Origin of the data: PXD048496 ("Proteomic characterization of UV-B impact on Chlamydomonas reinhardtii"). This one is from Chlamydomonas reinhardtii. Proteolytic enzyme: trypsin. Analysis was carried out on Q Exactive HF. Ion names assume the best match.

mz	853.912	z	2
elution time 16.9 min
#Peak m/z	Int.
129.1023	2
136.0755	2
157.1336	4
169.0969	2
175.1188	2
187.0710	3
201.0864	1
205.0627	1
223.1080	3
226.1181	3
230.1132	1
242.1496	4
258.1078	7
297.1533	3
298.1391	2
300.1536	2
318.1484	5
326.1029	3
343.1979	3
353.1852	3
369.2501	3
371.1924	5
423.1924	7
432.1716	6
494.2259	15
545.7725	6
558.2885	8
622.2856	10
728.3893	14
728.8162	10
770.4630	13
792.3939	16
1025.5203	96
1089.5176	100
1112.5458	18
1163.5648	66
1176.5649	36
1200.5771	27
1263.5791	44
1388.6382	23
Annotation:
- y1, 175.1188
- internal AAS, 230.1132
- b3, 242.1496
- y13, 1089.5176
- y14, 1176.5649
- b16, 1263.5791
Potential peptides:
1. VAAASMSSSGGSGAAAAPTR (prob. 50%)
Probable co-eluting peptide: ALGEASSPAEGLQAM[Oxidation]EK (2+), giving b4 371.1924, y3 423.1924, y4 494.2259, y5 622.2856, y7 792.3939